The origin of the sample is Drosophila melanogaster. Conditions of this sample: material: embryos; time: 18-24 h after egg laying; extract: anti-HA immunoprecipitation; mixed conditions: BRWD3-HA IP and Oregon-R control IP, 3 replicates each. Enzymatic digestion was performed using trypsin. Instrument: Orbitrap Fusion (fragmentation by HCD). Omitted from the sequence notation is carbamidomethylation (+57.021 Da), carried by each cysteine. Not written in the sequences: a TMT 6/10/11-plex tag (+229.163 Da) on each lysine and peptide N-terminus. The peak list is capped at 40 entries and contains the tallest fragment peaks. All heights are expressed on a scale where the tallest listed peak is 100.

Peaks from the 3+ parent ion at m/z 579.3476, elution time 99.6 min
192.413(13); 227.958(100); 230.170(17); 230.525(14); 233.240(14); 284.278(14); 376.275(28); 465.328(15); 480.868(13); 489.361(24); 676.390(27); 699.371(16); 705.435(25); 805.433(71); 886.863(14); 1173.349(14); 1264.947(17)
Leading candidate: TTMIELITDLK 99%
Mods: only the fixed ones | Molecular formula: C72[13C]8H140N14[15N]2O23S | Calculated monoisotopic mass: 1735.0207 Da | Error: +0.2 ppm | Intensity explained: 44% | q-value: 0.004 | Stretches of unproven order: T1-I4, T8-D9
Assigned peaks: whole tag (230.170) | y1 (376.275) | y2 (489.361) | b4 (676.390) | y4 (705.435) | b5 (805.433)